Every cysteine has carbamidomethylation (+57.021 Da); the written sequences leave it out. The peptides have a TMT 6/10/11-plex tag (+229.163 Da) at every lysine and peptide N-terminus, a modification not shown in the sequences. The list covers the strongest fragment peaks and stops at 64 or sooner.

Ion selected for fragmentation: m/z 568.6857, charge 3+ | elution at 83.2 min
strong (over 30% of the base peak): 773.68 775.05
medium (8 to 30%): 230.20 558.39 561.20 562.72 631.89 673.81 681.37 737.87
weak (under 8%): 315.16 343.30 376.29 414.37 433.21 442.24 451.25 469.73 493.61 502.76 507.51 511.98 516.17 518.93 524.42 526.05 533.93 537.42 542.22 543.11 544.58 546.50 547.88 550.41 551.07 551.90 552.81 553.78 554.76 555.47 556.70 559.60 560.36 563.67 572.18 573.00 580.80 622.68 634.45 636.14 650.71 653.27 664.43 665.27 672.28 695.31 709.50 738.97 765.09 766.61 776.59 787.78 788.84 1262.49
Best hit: IVPNILLEQGK plus a sodium ion in place of a proton (+21.982 Da), site not determined (fairly confident, 90%)
Protein match: Citrate synthase, mitochondrial (Cs, Q9CZU6)
Species: Mus musculus
Assigned peaks:
m/z 376.29: y1+
m/z 433.21: y2+
m/z 561.20: y3+
m/z 631.89: y9++
m/z 681.37: y10++
m/z 343.30: b1+
m/z 442.24: b2+
m/z 653.27: b4+
m/z 766.61: b5+
m/z 315.16: a1+
m/z 562.72: parent-H2O+++

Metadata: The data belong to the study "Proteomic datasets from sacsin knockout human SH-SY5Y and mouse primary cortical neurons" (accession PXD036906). Sample from Mus musculus. Enzymatic digestion was performed using trypsin. Fragment ions were generated by CID. Fragments were measured at unit resolution, so match them within 0.5 m/z.